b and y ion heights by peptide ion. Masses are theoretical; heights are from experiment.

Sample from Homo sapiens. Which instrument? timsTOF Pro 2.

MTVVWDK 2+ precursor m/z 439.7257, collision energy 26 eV
"747.404","100" "y6"
"646.356","53" "y5"
"448.219","39" "y3"
"547.287","36" "y4"
"262.140","7" "y2"
"233.095","4" "b2"
"332.164","2" "b3"
"431.232","2" "b4"
"732.339","1" "b6"
"617.312","1" "b5"

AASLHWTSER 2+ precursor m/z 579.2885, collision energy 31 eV
"678.321","100" "y5"
"815.379","78" "y6"
"492.241","58" "y4"
"480.257","51" "b5"
"666.336","28" "b6"
"391.194","21" "y3"
"983.458","19" "b9"
"1086.533","19" "y9"
"230.114","16" "b3"
"928.464","15" "y7"
"854.416","9" "b8"
"767.383","8" "b7"
"1015.496","8" "y8"

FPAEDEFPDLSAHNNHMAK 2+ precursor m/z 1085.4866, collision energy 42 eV
"560.235","100" "b5"
"714.335","98" "y6"
"922.431","95" "y8"
"689.278","73" "b6"
"851.394","62" "y7"
"836.346","55" "b7"
"1122.547","32" "y10"

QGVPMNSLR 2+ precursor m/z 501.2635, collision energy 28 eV
"717.371","100" "y6"
"873.461","16" "y8"
"489.278","12" "y4"
"816.440","11" "y7"
"620.318","11" "y5"
"285.156","10" "b3"

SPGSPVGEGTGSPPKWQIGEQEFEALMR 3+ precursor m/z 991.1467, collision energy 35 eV
"761.370","100" "b16^2"
"1195.576","75" "y21^2"
"926.421","67" "b11"
"768.352","62" "b9"
"825.400","58" "b17^2"
"881.942","56" "b18^2"
"1102.544","56" "y19^2"
"329.146","55" "b4"
"1224.087","53" "y22^2"
"1322.147","50" "y24^2"
"1110.506","47" "b13"
"1209.557","45" "y10"
"1322.641","43" "y11"
"1177.058","38" "b23^2"
"525.267","27" "b6"
"1241.580","27" "b24^2"
"1013.453","25" "b12"
"711.331","21" "b8"
"766.392","20" "y6"
"979.993","11" "y16^2"
"974.974","9" "b20^2"
"895.434","8" "y7"